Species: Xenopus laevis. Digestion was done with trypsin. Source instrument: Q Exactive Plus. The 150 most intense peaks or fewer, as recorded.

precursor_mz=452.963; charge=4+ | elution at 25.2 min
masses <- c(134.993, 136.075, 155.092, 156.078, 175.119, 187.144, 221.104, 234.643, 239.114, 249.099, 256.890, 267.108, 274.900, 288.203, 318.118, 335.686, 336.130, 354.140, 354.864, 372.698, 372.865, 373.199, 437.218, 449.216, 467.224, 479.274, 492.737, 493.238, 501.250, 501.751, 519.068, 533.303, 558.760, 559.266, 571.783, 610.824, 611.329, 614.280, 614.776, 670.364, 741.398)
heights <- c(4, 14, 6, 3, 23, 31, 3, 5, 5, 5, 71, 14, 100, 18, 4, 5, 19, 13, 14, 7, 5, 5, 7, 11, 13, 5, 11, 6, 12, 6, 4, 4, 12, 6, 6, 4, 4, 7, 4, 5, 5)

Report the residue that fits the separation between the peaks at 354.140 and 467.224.
Observed 113.084, residue mass 113.084, matched to leucine or isoleucine (L/I).

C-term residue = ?
Residue: arginine (R).

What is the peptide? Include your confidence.
EHSLPEDQEFEHRR
How sure: 0.99

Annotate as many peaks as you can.
y1 at 175.12, y3 2+ at 234.64, y5 2+ at 372.70, y6 2+ at 437.22, y7 2+ at 501.25, y8 2+ at 558.76, b2 at 267.11, b3 at 354.14, b4 at 467.22, y7-NH3 2+ at 492.74, y9-H2O 2+ at 614.28, b2-H2O at 249.10, b3-H2O at 336.13, b4-H2O at 449.22, a2 at 239.11, y5 2+ isotope at 373.20, y7-NH3 2+ isotope at 493.24, y7 2+ isotope at 501.75, y8 2+ isotope at 559.27